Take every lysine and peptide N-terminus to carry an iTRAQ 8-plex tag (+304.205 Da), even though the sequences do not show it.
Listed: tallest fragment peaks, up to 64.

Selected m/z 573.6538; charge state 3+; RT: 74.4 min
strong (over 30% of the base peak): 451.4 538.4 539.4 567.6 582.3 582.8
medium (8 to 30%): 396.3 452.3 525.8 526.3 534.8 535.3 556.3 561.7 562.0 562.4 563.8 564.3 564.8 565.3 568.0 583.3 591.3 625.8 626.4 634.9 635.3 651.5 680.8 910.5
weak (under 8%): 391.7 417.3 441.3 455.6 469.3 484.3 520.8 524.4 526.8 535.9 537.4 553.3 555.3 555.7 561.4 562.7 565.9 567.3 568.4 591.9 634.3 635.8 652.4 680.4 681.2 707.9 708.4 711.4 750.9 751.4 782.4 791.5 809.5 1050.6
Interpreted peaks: 451.4 y1 +K, 538.4 y2 +S, 651.5 y3 +L, 809.5 y5 +GT, 469.3 y6 2+ +Q, 562.4 y8 2+ +DA, 711.4 b4, 782.4 b5 +A, 391.7 b5 2+, 910.5 b6 +Q, 484.3 b7 2+ +G, 534.8 b8 2+ +T, 591.3 b9 2+ +L, 396.3 y5-H2O 2+, 525.8 b8-H2O 2+, 582.3 b9-H2O 2+, 625.8 b10-H2O 2+, 568.4 a3, 634.9 b10 2+ or y9-H2O 2+, 567.6 precursor-H2O 3+, 452.3 y1 isotope, 539.4 y2 isotope, 652.4 y3 isotope
Candidate sequences:
1) GAYDAQGTLSK (confidence 99%)
Mods: only the fixed ones; Formula: C61[13C]14H123N19[15N]2O24; Mass error: -3.7 ppm; Residues whose order the peaks leave open: G1-Y3

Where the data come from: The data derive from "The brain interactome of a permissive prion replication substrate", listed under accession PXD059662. Sample from Mus musculus. The sample: material: brain; treatment: in vivo formaldehyde crosslinking (transcardiac perfusion); extract: anti-PrP immunoprecipitation eluate (HuM-D18 Fab), tryptic peptides. Proteins were digested with trypsin. Instrument: Orbitrap Fusion; fragmentation: CID. Fragment tolerance: 0.5 m/z.